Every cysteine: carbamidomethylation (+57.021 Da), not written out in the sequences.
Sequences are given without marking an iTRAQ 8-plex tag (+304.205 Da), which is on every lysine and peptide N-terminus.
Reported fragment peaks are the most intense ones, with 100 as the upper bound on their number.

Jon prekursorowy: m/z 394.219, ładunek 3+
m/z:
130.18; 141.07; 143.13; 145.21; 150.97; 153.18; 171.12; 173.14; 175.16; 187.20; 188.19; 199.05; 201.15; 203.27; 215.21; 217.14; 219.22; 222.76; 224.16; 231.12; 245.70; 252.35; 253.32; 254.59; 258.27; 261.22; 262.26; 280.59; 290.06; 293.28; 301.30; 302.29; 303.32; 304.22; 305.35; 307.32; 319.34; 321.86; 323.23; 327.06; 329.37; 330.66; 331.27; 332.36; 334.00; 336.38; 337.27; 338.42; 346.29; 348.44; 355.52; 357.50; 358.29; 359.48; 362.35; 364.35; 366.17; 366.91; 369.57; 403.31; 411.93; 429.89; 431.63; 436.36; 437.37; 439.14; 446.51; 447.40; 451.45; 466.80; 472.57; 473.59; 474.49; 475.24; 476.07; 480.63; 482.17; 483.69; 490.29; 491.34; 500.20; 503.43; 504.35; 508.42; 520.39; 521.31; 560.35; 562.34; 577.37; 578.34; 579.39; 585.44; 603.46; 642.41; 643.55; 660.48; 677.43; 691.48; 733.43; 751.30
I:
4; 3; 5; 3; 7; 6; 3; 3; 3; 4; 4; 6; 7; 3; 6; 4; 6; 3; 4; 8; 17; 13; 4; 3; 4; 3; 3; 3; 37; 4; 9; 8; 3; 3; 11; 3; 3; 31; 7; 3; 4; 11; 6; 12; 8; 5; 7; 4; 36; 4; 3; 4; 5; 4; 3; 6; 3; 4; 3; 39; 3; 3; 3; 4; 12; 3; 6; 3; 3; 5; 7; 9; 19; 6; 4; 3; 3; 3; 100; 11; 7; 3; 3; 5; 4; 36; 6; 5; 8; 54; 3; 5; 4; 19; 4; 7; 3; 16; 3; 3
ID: SEGLSLDR
How sure: 0.98
Modifications: only the fixed ones | Theoretical neutral mass: 1179.6402 Da | Bond coverage: 6 of 7 | Precursor neutral mass: 1179.635 Da | Order not fixed by the main ion series: S1-E2
Marked peaks: 175.16 y1; 245.70 y4++; 290.06 y2; 321.86 y6-H2O++; 330.66 y6++; 346.29 b4++; 403.31 y3; 437.37 b6-H2O++; 490.29 y4; 491.34 y4 iso1; 521.31 b2; 578.34 b3; 579.39 b3 iso1; 603.46 y5; 642.41 y6-H2O; 643.55 y6-H2O iso1; 660.48 y6; 691.48 b4

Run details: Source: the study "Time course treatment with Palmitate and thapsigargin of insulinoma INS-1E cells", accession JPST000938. Organism of origin: Rattus rattus. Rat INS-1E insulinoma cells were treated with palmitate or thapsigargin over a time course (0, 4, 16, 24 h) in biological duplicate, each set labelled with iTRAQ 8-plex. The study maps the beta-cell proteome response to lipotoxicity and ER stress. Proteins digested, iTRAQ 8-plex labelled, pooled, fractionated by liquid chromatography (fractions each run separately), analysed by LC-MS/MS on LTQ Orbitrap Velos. Sample details: material: INS-1E insulinoma cells; strain: INS-1E. The digestion used trypsin. Data were collected with CID fragmentation on LTQ Orbitrap Velos. Fragments were measured at unit resolution, so match them within 0.5 m/z.